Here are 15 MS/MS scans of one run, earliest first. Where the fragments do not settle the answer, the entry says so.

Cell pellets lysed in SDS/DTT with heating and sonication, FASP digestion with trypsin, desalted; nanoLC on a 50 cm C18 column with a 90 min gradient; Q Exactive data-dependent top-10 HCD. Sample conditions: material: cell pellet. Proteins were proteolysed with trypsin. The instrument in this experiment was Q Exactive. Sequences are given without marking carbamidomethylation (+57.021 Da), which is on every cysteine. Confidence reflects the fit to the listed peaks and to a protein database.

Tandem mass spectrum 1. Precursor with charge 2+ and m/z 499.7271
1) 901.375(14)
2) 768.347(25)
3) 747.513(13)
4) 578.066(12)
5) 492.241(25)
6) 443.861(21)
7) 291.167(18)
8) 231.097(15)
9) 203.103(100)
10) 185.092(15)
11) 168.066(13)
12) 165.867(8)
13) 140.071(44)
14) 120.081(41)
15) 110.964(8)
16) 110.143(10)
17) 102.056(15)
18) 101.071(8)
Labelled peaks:
- 102.056: E immonium
- 120.081: F immonium
- 203.103: a2
- 231.097: b2
- 291.167: y3
- 492.241: y5
- 768.347: y7
Sequence: TEFESNGSK, 65%; other, 35%
Precursor neutral mass: 997.440 Da

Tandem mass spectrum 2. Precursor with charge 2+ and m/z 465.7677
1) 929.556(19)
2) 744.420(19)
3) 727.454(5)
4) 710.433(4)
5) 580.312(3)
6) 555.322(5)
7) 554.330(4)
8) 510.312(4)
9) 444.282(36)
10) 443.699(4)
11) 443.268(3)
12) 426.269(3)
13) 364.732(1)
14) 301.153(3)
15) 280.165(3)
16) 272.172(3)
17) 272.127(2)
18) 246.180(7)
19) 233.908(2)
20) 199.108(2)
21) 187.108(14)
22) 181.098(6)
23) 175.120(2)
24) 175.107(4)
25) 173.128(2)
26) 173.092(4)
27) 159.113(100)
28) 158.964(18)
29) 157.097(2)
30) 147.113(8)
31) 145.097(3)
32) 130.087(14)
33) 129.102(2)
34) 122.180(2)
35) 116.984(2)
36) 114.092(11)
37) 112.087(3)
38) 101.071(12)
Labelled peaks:
- 101.071: Q immonium
- 129.102: y1-H2O
- 130.087: y1-NH3
- 145.097: internal TA-CO
- 147.113: y1
- 159.113: a2
- 173.092: internal TA
- 181.098: internal PT-H2O
- 187.108: b2
- 199.108: internal PT
- 246.180: y2
- 301.153: internal TAQ
- 426.269: y4-H2O
- 444.282: y4
- 554.330: y5-H2O
- 744.420: y7
Sequence: SVTAQPTVK, 75%; other, 25%
Precursor neutral mass: 929.521 Da

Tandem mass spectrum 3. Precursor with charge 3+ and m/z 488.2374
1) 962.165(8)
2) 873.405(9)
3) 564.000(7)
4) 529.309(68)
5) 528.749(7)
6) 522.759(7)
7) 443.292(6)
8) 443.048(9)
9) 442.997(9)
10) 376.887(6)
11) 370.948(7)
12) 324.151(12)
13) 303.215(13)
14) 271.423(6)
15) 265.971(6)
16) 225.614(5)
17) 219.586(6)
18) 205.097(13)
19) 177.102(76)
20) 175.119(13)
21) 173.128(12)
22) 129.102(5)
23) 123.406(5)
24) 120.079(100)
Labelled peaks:
- 120.079: F immonium
- 175.119: y1
- 177.102: a2
- 205.097: b2
- 303.215: y2
- 528.749: y9-NH3 2+
- 529.309: y4
- 873.405: y7
Sequence: GFANSLNDDPEKR, 90%
PTMs: none | Bonds covered: 5 of 12 | Precursor neutral mass: 1461.690 Da

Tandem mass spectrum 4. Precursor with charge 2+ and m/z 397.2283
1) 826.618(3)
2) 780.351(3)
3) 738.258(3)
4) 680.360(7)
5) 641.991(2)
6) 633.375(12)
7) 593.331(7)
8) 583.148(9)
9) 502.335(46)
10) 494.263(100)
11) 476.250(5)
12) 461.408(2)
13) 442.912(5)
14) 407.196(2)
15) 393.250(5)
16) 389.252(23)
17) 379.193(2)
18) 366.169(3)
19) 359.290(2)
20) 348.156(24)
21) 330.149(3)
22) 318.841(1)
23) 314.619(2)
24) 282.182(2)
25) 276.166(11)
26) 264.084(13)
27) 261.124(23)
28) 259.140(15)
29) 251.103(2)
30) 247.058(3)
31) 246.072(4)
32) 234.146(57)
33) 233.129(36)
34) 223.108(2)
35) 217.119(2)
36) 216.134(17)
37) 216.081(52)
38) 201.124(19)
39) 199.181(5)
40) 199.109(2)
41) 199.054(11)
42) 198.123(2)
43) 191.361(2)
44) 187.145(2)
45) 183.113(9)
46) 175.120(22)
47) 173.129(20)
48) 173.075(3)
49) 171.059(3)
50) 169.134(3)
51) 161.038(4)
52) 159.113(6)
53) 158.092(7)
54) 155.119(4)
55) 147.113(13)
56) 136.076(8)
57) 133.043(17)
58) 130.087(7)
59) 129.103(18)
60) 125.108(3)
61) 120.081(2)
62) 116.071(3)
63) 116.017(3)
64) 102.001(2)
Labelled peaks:
- 129.103: y1-H2O
- 130.087: y1-NH3
- 136.076: Y immonium
- 147.113: y1
- 173.129: a2
- 183.113: b2-H2O
- 201.124: b2
- 216.134: y2-H2O
- 217.119: y2-NH3
- 234.146: y2
- 282.182: b3-H2O
- 330.149: internal PYS-H2O
- 348.156: internal PYS
- 476.250: y4-H2O
- 494.263: y4
- 593.331: y5
- 680.360: y6
Sequence: LSVPYSK, 90%
PTMs: none | Bonds covered: 5 of 6 | Precursor neutral mass: 792.442 Da

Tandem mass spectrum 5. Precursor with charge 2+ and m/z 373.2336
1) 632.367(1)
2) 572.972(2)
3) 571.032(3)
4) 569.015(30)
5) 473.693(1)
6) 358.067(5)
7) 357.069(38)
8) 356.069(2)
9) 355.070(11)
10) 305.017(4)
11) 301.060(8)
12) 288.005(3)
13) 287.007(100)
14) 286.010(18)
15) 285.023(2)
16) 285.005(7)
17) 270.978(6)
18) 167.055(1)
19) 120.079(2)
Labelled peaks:
- 632.367: y6
Sequence: LSVISAR, 25%; LSVLSAR, 25%; other, 50%
The I/L forms fit the peaks equally well.
Precursor neutral mass: 744.453 Da

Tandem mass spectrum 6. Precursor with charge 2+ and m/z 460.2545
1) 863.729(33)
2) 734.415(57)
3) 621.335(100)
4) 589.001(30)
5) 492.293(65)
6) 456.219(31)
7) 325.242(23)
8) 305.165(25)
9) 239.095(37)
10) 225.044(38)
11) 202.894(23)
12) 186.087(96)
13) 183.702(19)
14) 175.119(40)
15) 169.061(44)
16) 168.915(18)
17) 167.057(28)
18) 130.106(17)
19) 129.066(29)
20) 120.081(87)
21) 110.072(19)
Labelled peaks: no ion series assigned
Sequence: unidentified
Precursor neutral mass: 918.494 Da

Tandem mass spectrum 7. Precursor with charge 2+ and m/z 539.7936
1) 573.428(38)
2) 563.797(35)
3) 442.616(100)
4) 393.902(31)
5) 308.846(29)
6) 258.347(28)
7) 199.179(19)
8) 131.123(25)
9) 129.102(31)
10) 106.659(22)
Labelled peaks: no ion series assigned
Sequence: unknown
Precursor neutral mass: 1077.573 Da

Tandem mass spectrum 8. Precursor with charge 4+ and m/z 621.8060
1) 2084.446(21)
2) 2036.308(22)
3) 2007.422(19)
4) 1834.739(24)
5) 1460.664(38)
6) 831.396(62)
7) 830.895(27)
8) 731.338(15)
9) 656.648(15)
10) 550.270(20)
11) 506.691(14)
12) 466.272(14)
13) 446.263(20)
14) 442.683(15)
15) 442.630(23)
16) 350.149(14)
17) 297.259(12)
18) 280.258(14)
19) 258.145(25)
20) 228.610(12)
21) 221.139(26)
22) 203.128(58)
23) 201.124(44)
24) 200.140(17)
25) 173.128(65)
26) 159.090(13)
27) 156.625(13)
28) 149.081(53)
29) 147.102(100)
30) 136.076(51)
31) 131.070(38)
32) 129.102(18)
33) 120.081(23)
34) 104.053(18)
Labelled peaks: no ion series assigned
Sequence: unknown
Precursor neutral mass: 2483.195 Da

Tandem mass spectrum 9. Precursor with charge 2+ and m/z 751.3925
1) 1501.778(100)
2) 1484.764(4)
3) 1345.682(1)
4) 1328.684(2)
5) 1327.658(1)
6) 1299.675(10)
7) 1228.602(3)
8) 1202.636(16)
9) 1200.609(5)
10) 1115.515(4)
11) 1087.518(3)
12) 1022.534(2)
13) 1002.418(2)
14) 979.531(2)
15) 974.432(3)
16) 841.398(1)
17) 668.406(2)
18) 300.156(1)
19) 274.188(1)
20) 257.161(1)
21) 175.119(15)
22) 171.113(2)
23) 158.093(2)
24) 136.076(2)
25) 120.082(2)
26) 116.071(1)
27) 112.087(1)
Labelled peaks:
- 112.087: R-NH3 immonium
- 136.076: Y immonium
- 158.093: y1-NH3
- 175.119: y1
- 257.161: y2-NH3
- 274.188: y2
- 1087.518: a9
- 1115.515: b9
- 1327.658: b11
- 1501.778: precursor
Sequence: MYMRM(+15.99)VISSLVR, 25%; M(+15.99)YMRMVISSLVR, 25%; MYM(+15.99)RMVISSLVR, 25%; other, 25%
The fragments leave the site open.
Precursor neutral mass: 1500.770 Da

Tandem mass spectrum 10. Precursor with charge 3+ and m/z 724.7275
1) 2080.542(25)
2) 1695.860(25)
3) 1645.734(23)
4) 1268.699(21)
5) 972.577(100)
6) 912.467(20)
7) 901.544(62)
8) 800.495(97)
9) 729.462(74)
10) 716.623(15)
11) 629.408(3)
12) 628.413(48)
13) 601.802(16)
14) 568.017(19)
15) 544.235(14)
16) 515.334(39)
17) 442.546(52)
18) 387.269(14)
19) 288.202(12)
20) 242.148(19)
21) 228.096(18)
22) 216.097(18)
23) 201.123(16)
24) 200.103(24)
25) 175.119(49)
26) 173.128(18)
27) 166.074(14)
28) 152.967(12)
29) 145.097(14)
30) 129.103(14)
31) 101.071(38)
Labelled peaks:
- 101.071: Q immonium
- 173.128: a2
- 175.119: y1
- 200.103: internal AQ
- 201.123: b2
- 216.097: internal SQ
- 242.148: internal LQ
- 288.202: y2
- 387.269: y3
- 515.334: y4
- 628.413: y5
- 729.462: y6
- 800.495: y7
- 901.544: y8
- 972.577: y9
- 1268.699: y12-H2O
Sequence: LSGTVSQNVDAQATATLQVLR, 99%
PTMs: none | Bonds covered: 10 of 20 | Precursor neutral mass: 2171.161 Da

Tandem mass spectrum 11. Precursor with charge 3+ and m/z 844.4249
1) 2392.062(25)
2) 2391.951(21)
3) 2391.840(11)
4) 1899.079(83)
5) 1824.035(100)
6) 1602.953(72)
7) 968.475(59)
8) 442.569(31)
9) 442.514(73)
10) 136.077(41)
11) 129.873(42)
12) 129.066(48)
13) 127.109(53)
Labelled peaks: no ion series assigned
Sequence: none found
Precursor neutral mass: 2530.253 Da

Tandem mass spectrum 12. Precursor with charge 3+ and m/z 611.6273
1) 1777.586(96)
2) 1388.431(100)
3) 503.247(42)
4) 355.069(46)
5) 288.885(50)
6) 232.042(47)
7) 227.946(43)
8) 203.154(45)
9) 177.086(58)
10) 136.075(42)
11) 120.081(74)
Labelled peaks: no ion series assigned
Sequence: unknown
Precursor neutral mass: 1831.860 Da

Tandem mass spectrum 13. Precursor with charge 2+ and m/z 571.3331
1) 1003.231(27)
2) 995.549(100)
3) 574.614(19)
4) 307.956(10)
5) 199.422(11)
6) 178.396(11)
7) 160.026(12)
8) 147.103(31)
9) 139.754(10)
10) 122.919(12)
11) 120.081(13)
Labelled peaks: no ion series assigned
Sequence: no reliable match
Precursor neutral mass: 1140.652 Da

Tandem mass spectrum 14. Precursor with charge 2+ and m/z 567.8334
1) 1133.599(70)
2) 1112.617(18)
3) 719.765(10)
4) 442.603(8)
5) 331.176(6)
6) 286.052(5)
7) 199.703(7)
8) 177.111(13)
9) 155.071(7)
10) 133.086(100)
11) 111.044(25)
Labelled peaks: no ion series assigned
Sequence: unidentified
Precursor neutral mass: 1133.652 Da

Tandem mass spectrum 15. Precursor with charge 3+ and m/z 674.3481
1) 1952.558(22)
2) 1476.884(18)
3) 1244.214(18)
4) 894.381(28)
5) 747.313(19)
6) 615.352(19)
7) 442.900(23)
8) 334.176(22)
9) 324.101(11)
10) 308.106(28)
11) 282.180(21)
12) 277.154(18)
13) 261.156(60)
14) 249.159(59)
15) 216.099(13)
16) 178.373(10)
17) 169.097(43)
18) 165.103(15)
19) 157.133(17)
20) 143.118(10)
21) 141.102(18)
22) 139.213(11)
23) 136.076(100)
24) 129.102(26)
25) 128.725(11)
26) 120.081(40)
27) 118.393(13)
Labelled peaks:
- 120.081: F immonium
- 129.102: y1-H2O
- 136.076: Y immonium
- 141.102: internal PA-CO
- 169.097: internal PA
- 216.099: internal SQ
- 249.159: a2
- 261.156: y2
- 277.154: b2
- 282.180: internal LPA
- 308.106: internal FC
- 324.101: internal CY
- 334.176: b3
- 615.352: b6
- 747.313: y5
- 894.381: y6
Sequence: IYGLPALSQAIFCYYNK, 90%
PTMs: only the fixed ones | Bonds covered: 6 of 16 | Precursor neutral mass: 2020.022 Da